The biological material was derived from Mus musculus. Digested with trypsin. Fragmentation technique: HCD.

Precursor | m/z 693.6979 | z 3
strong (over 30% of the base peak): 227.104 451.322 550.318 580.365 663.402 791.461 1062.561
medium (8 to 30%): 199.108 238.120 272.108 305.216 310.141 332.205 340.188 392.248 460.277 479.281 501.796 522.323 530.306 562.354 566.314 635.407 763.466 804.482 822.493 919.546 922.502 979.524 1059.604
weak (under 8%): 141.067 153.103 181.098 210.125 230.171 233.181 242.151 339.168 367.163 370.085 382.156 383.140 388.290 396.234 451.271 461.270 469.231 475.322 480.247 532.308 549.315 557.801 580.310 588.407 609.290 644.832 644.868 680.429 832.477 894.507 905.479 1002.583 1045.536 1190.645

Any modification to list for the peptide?
Reportable modification: yes; a TMTpro tag on the N-terminus, phosphorylation on T8 and a TMTpro tag on K13.

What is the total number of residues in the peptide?
It has 13 residues.

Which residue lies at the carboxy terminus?
Lysine, symbol K.

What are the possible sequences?
(tmtpro)-SSAIQMGT(ph)PELEK(tmtpro)
Match probability: 99%

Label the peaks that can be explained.
451.322,y1
580.365,y2
822.493,y4
919.546,y5
460.277,y5^2
392.248,b1
479.281,b2
550.318,b3
663.402,b4
791.461,b5
922.502,b6
979.524,b7
562.354,y2-H2O
804.482,y4-H2O
451.271,y5-H2O^2
1002.583,y6-H3PO4
501.796,y6-H3PO4^2
1059.604,y7-H3PO4
530.306,y7-H3PO4^2
1190.645,y8-H3PO4
461.270,b2-H2O
532.308,b3-H2O
905.479,b6-NH3
1062.561,b8-H3PO4
522.323,a3
635.407,a4
763.466,a5
894.507,a6
199.108,int(PE-CO)
227.104,int(PE)
242.151,int(IQ)
340.188,int(PEL)
370.085,int(MGT(ph))
469.231,int(PELE)
305.216,intact tag

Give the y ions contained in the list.
y1, y2, y4 and y5.